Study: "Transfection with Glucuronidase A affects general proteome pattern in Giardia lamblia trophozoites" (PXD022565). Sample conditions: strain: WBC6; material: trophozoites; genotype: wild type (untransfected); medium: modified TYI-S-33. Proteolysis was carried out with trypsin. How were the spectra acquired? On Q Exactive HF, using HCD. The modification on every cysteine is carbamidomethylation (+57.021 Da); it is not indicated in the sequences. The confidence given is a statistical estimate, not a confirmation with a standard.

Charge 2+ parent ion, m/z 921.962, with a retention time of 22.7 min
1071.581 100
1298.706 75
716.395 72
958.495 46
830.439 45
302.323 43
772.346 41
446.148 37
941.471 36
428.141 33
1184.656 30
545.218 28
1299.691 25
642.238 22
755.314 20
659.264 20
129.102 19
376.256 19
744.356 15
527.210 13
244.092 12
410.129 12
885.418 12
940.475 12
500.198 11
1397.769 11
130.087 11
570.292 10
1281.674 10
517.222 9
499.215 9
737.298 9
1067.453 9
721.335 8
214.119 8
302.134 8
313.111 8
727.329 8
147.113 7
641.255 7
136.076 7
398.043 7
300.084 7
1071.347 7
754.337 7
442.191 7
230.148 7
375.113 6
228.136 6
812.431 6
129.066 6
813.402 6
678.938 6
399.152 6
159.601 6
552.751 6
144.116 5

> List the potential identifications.
AGDSDVNIIQNPNETKK
Probability: 99%

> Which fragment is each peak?
b2 = 129.07, y1-18 = 129.10, y1-17 = 130.09, y1 = 147.11, int. VN = 214.12, int. NI = 228.14, int. TK = 230.15, b3 = 244.09, int. SDV = 302.13, b4-18 = 313.11, int. GDSD = 375.11, y3 = 376.26, b5-18 = 428.14, int. PNET = 442.19, b5 = 446.15, a6 = 517.22, b6-18 = 527.21, b6 = 545.22, b7-18 = 641.26, b7-17 = 642.24, b7 = 659.26, y6 = 716.40, a8 = 744.36, b8-18 = 754.34, b8-17 = 755.31, b8 = 772.35, y7-18 = 812.43, y7-17 = 813.40, y7 = 830.44, b9 = 885.42, y8-18 = 940.48, y8-17 = 941.47, y8 = 958.50, y9 = 1071.58, y10 = 1184.66, y11-17 = 1281.67, y11 = 1298.71, y12 = 1397.77

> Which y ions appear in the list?
y1, y3, y6, y7, y8, y9, y10, y11 and y12.

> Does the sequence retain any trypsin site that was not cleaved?
Cleavage was missed after K16, for a total of 1.

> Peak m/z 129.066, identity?
The peak at m/z 129.066 is b2: the first 2 residues (AG), charge 1+.